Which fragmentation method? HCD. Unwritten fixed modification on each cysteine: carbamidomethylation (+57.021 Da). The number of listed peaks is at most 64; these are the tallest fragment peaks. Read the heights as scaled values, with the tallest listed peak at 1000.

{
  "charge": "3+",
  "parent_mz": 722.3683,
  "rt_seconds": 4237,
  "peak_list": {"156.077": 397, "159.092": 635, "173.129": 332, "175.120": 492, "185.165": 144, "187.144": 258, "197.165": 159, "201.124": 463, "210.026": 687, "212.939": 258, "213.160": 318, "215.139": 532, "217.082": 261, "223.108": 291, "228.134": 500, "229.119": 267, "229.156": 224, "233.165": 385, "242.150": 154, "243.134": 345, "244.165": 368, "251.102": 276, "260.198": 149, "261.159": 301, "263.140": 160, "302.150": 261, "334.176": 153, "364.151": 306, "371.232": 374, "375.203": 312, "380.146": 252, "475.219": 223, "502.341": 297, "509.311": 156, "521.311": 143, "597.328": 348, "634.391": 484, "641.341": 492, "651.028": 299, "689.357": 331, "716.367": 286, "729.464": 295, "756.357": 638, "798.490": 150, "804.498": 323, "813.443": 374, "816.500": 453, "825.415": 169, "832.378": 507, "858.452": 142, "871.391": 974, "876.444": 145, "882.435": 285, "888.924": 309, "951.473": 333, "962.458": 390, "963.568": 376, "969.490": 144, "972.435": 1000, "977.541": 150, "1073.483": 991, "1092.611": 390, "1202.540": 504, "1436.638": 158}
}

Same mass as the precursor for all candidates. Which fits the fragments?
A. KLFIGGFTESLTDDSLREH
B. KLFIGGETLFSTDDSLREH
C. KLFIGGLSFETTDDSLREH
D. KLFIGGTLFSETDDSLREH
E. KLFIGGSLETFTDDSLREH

C - KLFIGGLSFETTDDSLREH.

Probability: 0.99
Assigned peaks: y1 = 156.077, y5 = 641.341, y6 = 756.357, y7 = 871.391, y8 = 972.435, y9 = 1073.483, y10 = 1202.540, y12 = 1436.638, y15++ = 832.378, y16++ = 888.924, y17++ = 962.458, b4 = 502.341, b7 = 729.464, b8 = 816.500, b9 = 963.568, b10 = 1092.611, b11++ = 597.328, b8-H2O = 798.490, precursor-H2O+++ = 716.367, internal LS-CO = 173.129, internal LS = 201.124, internal TD = 217.082, internal IGG = 228.134, internal LF-CO = 233.165, internal LF = 261.159, internal SFE = 364.151, internal FIGG = 375.203